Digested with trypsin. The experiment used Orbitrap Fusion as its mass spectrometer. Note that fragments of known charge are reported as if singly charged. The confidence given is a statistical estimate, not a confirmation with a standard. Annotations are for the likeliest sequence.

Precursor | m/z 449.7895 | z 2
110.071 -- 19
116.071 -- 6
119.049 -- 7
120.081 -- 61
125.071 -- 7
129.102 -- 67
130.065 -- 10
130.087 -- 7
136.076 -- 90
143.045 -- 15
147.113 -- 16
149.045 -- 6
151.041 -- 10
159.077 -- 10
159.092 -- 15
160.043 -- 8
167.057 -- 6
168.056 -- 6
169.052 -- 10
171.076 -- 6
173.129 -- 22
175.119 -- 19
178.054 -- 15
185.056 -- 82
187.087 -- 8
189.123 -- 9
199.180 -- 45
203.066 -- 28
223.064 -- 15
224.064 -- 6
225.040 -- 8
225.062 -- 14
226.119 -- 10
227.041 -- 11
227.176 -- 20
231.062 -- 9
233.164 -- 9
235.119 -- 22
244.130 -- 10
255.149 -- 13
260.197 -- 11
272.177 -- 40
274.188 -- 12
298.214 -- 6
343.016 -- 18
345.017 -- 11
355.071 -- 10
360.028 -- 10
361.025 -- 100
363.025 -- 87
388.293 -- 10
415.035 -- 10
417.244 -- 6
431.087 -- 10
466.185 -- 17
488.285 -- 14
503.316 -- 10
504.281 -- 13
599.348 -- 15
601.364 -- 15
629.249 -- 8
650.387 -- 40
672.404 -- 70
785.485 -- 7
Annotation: 175.12 y1, 417.24 y3, 488.29 y4, 601.36 y5, 672.40 y6, 785.49 y7, 227.18 b2, 298.21 b3, 199.18 a2
Possible sequences:
1. ILAIAIER [speculative]
2. LLAIAIER [speculative]
3. LLAIALER [speculative]
Observed mass: 897.564 Da